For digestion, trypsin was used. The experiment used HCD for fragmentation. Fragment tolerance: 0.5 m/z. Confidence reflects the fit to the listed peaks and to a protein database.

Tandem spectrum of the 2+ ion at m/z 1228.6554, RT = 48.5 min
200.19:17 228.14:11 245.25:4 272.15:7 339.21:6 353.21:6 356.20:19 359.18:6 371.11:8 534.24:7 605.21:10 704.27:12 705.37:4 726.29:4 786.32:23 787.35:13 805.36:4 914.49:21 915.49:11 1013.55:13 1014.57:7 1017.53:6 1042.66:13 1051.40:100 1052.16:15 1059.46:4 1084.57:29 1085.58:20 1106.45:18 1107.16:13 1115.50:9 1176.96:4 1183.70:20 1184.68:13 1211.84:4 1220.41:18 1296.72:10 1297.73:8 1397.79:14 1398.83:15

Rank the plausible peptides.
NLQPGSEYAVTLVAVKGNQQSPR
Assignment confidence: 99%

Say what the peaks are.
y2 +PR = 272.15, y3 +S = 359.18, y7 = 786.32, y8 +K = 914.49, y9 +V = 1013.55, y10 +A = 1084.57, y11 +V = 1183.70, y12 +L = 1296.72, y13 +T = 1397.79, y20^2 = 1051.40, y21^2 +Q = 1115.50, b2 +NL = 228.14, b3 +Q = 356.20, b7 = 726.29, b10 +YAV = 1059.46, b3-17 = 339.21, a2 = 200.19, precursor-17^2 = 1220.41, y7 isotope = 787.35, y8 isotope = 915.49, y9 isotope = 1014.57, y10 isotope = 1085.58, y11 isotope = 1184.68, y12 isotope = 1297.73, y13 isotope = 1398.83

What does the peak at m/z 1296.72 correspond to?
It is y12 at m/z 1296.72: the last 12 residues (LVAVKGNQQSPR), charge 1+.

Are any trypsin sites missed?
No cut occurred after K16, so the count is 1.

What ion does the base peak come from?
m/z 1051.40 corresponds to y20^2, i.e. the last 20 residues (PGSEYAVTLVAVKGNQQSPR), charge 2+.

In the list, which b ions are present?
b2, b3, b7 and b10.